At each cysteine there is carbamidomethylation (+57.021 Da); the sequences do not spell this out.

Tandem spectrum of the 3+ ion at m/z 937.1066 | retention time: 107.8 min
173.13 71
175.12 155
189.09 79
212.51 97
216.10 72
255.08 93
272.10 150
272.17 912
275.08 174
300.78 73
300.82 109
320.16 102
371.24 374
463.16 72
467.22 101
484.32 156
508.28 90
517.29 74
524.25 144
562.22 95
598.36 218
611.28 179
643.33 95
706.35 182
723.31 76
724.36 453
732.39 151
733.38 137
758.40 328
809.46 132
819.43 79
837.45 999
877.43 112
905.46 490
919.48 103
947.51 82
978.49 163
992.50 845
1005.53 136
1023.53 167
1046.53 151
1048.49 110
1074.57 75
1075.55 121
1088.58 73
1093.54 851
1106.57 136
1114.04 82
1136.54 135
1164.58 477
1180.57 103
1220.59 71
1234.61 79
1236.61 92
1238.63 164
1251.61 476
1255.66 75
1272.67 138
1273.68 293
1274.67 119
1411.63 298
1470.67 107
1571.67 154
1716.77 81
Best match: TVEHGSLIVSTNCCSATSFCNIVRP [confident, 99%]
Modified residues: only the fixed ones; Elemental formula: C116H189N35O40S3; Monoisotopic mass: 2808.2993 Da; Precursor mass error: -0.5 ppm; Matched intensity: 71%; Backbone bonds with an ion: 18 of 24; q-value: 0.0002; Species: Rattus norvegicus; Neutral mass: 2808.298 Da
Matched peaks:
173.13 71 a2+
175.12 155 unassigned
189.09 79 internal-ST
212.51 97 unassigned
216.10 72 internal-TN
255.08 93 unassigned
272.10 150 unassigned
272.17 912 y2+
275.08 174 internal-NC
300.78 73 unassigned
300.82 109 unassigned
320.16 102 unassigned
371.24 374 y3+
463.16 72 internal-STNC
467.22 101 b4+
484.32 156 y4+
508.28 90 unassigned
517.29 74 unassigned
524.25 144 b5+
562.22 95 unassigned
598.36 218 y5+
611.28 179 b6+
643.33 95 unassigned
706.35 182 b7-H2O+
723.31 76 unassigned
724.36 453 b7+
732.39 151 unassigned
733.38 137 unassigned
758.40 328 y6+
809.46 132 a8+
819.43 79 b8-H2O+
837.45 999 b8+
877.43 112 unassigned
905.46 490 y7+
919.48 103 unassigned
947.51 82 unassigned
978.49 163 unassigned
992.50 845 y8+
1005.53 136 b10-H2O+
1023.53 167 b10+
1046.53 151 unassigned
1048.49 110 unassigned
1074.57 75 unassigned
1075.55 121 y9-H2O+
1088.58 73 unassigned
1093.54 851 y9+
1106.57 136 b11-H2O+
1114.04 82 unassigned
1136.54 135 unassigned
1164.58 477 y10+
1180.57 103 unassigned
1220.59 71 unassigned
1234.61 79 unassigned
1236.61 92 unassigned
1238.63 164 b12+
1251.61 476 y11+
1255.66 75 unassigned
1272.67 138 unassigned
1273.68 293 unassigned
1274.67 119 unassigned
1411.63 298 y12+
1470.67 107 unassigned
1571.67 154 y13+
1716.77 81 b16+

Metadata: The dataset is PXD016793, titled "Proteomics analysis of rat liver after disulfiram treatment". Organism(s): Rattus norvegicus. Recorded for this sample: strain: Sprague-Dawley; material: liver; treatment: none (standard diet alone); dose: 0 mg/kg body weight; medium: standard diet; time: 12 weeks. Proteins were subjected to digestion with trypsin. The mass spectrometer used was Q Exactive, with HCD as the fragmentation method.